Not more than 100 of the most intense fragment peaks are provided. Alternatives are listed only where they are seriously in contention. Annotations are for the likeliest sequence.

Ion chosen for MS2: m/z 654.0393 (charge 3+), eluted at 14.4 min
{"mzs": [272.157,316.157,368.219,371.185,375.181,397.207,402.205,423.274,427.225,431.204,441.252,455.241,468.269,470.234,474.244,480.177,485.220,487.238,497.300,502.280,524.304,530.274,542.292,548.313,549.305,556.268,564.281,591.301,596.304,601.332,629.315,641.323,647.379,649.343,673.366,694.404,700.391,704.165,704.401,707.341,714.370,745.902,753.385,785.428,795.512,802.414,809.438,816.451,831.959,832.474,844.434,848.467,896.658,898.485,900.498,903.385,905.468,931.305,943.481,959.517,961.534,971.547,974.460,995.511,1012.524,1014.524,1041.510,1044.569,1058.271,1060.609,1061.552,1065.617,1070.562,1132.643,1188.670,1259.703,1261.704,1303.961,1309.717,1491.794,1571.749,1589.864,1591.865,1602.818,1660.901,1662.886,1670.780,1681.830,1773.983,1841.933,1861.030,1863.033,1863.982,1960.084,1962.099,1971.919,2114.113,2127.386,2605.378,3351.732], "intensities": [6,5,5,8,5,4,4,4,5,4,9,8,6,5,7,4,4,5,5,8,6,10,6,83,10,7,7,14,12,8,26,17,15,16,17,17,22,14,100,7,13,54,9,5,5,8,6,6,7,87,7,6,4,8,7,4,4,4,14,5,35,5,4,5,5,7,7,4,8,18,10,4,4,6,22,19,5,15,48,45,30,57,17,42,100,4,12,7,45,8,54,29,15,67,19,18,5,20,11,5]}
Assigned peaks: 548.313 y4, 647.379 y5, 704.401 y6, 961.534 y8, 1060.609 y9, 1188.670 y11, 1259.703 y12, 694.404 y13²⁺, 745.902 y14²⁺, 1589.864 y15, 1660.901 y16, 1773.983 y17, 1861.030 y18, 900.498 b10, 1960.084 precursor, 272.157 SLA internal
Proposed peptides:
- VSLAVCKAGAVEKGVPLYR [secure]
Modifications: none; Molecular formula: C88H150N24O24S; Monoisotopic mass: 1959.0976 Da; Precursor error: -0.8 ppm; Intensity explained: 43%; Bond coverage: 13 of 18; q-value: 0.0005

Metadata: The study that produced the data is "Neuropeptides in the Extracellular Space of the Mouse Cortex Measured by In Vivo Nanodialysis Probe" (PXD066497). The sample was sourced from Mus musculus. The spectra come from peptides that were not subjected to protease digestion. Measured on timsTOF Pro.